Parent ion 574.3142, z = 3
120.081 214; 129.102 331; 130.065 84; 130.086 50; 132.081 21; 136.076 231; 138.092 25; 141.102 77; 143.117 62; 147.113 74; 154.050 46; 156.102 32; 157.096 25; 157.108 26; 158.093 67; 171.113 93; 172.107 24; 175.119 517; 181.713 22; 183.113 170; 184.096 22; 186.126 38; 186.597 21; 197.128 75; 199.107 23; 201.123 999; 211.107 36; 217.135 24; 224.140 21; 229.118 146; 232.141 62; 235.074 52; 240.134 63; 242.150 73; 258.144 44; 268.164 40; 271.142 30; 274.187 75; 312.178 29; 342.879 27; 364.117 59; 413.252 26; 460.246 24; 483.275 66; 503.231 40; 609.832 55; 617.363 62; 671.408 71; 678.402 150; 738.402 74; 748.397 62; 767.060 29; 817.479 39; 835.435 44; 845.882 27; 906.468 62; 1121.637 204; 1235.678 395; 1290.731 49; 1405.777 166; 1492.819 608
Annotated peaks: 129.102 is internal GV-28, 143.117 is internal GI-28, 157.096 is internal GV, 157.108 is y1-18, 158.093 is y1-17, 171.113 is internal GI, 175.119 is y1, 201.123 is a2, 211.107 is b2-18, 229.118 is b2, 240.134 is internal LSG-18, 258.144 is internal LSG, 268.164 is internal PGI, 271.142 is internal NGV, 312.178 is y2, 483.275 is y8(2+), 609.832 is y11-17(2+), 678.402 is y6, 738.402 is y14-17(2+), 817.479 is y7-17, 1121.637 is y10, 1235.678 is y11, 1405.777 is y13, 1492.819 is y14
Rank 1: DLSGINGVMRPGIVHR
Posterior probability: 99%
Not ruled out: none in contention
Modified residues: none
Calculated mass: 1719.9203 Da
Precursor error: +0.3 ppm
Bonds covered: 8 of 15
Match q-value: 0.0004
Protein: Pseudouridine synthase (BG04_1177, A0A0B6AFP0)
Species: Priestia megaterium
Measured neutral mass: 1719.921 Da

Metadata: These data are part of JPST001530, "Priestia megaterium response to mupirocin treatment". This sample is of Priestia megaterium NBRC 15308 = ATCC 14581 origin. Sample details: strain: NBRC 15308 (ATCC 14581). The protein sample was treated with trypsin for digestion. The experiment used Q Exactive as its mass spectrometer.